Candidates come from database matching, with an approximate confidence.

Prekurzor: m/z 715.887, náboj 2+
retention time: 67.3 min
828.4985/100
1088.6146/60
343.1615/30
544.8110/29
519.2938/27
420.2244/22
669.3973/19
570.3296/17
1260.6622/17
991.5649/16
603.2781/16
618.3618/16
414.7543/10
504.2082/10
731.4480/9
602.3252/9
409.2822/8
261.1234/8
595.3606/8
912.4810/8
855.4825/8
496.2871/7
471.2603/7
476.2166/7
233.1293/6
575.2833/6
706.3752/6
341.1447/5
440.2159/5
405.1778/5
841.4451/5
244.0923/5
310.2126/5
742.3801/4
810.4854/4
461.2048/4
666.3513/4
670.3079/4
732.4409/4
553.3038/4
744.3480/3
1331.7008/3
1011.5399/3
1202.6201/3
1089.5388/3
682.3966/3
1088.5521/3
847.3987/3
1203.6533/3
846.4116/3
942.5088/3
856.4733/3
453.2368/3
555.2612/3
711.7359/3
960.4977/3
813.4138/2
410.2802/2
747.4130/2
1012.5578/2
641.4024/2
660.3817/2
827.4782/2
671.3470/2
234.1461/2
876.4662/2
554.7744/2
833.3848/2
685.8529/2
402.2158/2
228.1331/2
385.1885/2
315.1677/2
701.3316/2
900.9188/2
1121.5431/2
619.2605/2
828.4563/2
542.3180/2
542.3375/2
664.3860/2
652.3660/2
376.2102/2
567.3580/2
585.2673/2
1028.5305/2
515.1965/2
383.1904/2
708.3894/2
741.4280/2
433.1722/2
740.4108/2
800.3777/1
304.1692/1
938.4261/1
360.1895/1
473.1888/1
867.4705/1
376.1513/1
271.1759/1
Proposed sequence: VAGDPYPLVVWSK
Confidence: low
Next best: VAGDPYPIVVWSK [low]
Mass alone cannot separate the I and L versions.
Neutral mass: 1429.759 Da
Matched peaks (top candidate): b3 228.1331, internal-PY-CO 233.1293, y2 234.1461, internal-AGD 244.0923, internal-PY 261.1234, internal-PLV 310.2126, a4 315.1677, internal-AGDP 341.1447, b4 343.1615, internal-DPY 376.1513, y3-H2O 402.2158, internal-PLVV 409.2822, y7²⁺ 414.7543, y3 420.2244, internal-GDPY 433.1722, b5 440.2159, internal-PYPL 471.2603, y8²⁺ 496.2871, y4 519.2938, y9²⁺ 544.8110, internal-PYPLV 570.3296, a6 575.2833, b6-H2O 585.2673, internal-PLVVW 595.3606, y10²⁺ 602.3252, b6 603.2781, y5 618.3618, y12²⁺ 666.3513, internal-PYPLVV 669.3973, internal-PLVVWS 682.3966, y6 731.4480, y7-H2O 810.4854, b8 813.4138, y7 828.4985, b9 912.4810, y8 991.5649, y9 1088.6146, y10 1203.6533, y11 1260.6622, y12 1331.7008

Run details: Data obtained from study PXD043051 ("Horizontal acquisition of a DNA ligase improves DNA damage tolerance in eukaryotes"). Taxon: Adineta vaga. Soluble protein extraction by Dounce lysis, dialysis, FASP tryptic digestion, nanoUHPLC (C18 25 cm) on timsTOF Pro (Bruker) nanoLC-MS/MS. Sample details: material: whole animal soluble protein extract. Digestion enzyme: trypsin. Instrument | timsTOF Pro.